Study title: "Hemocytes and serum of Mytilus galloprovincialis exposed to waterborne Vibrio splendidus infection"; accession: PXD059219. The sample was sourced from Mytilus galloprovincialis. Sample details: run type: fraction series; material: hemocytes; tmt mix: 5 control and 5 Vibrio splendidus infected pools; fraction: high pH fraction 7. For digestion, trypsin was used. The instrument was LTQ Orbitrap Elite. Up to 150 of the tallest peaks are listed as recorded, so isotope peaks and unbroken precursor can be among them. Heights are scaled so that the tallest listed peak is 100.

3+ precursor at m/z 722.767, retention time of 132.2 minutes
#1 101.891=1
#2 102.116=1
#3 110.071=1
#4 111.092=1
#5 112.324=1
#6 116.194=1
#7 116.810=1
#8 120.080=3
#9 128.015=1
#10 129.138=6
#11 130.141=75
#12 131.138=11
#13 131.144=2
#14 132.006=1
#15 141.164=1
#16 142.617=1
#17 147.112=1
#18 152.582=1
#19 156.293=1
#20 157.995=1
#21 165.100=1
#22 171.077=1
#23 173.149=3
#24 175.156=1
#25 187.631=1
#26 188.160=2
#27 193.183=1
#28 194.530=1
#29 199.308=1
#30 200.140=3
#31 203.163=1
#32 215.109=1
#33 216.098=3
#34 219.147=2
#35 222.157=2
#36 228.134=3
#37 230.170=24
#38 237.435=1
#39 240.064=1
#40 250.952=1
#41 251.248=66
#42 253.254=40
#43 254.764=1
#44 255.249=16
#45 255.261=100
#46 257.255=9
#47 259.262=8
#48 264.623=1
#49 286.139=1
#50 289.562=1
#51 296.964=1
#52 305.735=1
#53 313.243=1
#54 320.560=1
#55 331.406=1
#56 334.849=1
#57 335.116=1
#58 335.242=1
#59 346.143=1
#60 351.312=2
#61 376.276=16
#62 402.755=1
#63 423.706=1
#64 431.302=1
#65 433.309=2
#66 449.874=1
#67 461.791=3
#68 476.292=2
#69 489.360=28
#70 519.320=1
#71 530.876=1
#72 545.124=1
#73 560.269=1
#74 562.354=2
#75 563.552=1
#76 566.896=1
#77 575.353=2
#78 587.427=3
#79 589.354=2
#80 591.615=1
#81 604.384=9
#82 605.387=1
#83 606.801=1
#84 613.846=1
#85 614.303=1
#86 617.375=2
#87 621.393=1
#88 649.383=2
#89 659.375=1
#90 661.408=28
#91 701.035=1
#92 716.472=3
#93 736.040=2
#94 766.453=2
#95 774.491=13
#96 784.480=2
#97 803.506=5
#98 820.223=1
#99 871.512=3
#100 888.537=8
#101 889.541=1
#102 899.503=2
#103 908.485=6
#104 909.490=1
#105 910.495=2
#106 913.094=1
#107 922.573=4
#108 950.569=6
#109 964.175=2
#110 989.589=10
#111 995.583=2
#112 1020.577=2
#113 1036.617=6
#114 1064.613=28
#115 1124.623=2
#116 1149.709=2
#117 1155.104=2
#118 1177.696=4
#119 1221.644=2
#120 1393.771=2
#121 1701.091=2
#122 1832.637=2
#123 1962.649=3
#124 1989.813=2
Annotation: 120.080 -> imm F, 129.138 -> tag reporter, 130.141 -> tag reporter, 131.138 -> tag reporter, 131.144 -> tag reporter, 230.170 -> intact tag, 286.139 -> LGD internal, 376.276 -> y1, 489.360 -> y2, 587.427 -> b1, 589.354 -> b6++, 604.384 -> y3, 605.387 -> y3 iso1, 661.408 -> y4, 716.472 -> b2, 774.491 -> y5, 803.506 -> b3, 871.512 -> y6-NH3, 888.537 -> y6, 889.541 -> y6 iso1, 922.573 -> a4, 950.569 -> b4, 989.589 -> y7, 1036.617 -> a5, 1064.613 -> b5, 1149.709 -> a6, 1177.696 -> b6
Putative IDs: {"[TMT6plex]-K[TMT6plex]ESFNLTNLGDLK[TMT6plex]": 0.99}
PTMs: a TMT 6/10/11-plex tag on the N-terminus, a TMT 6/10/11-plex tag on K1 and a TMT 6/10/11-plex tag on K13
Elemental formula: C89[13C]12H167N20[15N]3O28
Theoretical neutral mass: 2165.2665 Da
Bonds covered: 12 of 12
From protein: phosphoenolpyruvate carboxykinase (GTP) (MGAL_10B018446, A0A8B6CG53)
Position in protein: 584-596
Protein's organism: Mytilus galloprovincialis
Stretches of unproven order: none